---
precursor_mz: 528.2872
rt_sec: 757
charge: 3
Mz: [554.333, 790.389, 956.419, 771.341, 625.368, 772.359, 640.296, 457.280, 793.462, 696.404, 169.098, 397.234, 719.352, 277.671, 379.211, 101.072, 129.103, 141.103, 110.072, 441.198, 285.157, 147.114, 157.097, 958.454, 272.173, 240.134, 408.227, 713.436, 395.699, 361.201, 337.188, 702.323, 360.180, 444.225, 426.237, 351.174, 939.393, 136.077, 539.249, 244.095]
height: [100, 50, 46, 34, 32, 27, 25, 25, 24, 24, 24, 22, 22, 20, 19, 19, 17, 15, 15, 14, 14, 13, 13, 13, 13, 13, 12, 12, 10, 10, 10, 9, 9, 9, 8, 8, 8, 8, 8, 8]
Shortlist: {"QLHPENAPAAPPAAAK": "almost certain"}
Molecular formula: C70H111N21O21
Calculated mass: 1581.8263 Da
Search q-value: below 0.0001
From protein: Sec-independent protein translocase protein TatA (tatB, A0A4P6HLU2)
Location: 69-84
Residues whose order the peaks leave open: Q1-H3, P4-N6, P12-A15
Peaks accounted for: y6 = 554.33, b7 = 790.39, y7 = 625.37, y5 = 457.28, y9 = 793.46, y8 = 696.40, int AP = 169.10, y9 2+ = 397.23, b6 = 719.35, y6 2+ = 277.67, b3 = 379.21, a1 = 101.07, y1-H2O = 129.10, int AP-CO = 141.10, imm H = 110.07, y1 = 147.11, int APA = 240.13, int PPAAA = 408.23, b7 2+ = 395.70, b3-H2O = 361.20, int PAAP = 337.19, b6-NH3 = 702.32, b6 2+ = 360.18, b8 2+ = 444.23, b6-H2O 2+ = 351.17, int EN = 244.10
Probable second peptide in the scan: VGQMTNYDK (2+, m/z 528.25): b2 = 157.10, b3 = 285.16, y4 = 539.25, y5 = 640.30, y6 = 771.34, y8 = 956.42

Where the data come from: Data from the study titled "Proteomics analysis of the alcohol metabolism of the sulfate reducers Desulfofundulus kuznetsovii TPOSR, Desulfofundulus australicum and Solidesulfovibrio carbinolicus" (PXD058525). Experimental condition: material: cells; genotype: wild type; treatment: electron donor: methanol; dose: 20 mM; medium: sulfate basal medium with cobalt and vitamin B12; time: mid-exponential phase. The protease here was trypsin. The instrument in this experiment was Orbitrap Exploris 480; ions were fragmented by HCD.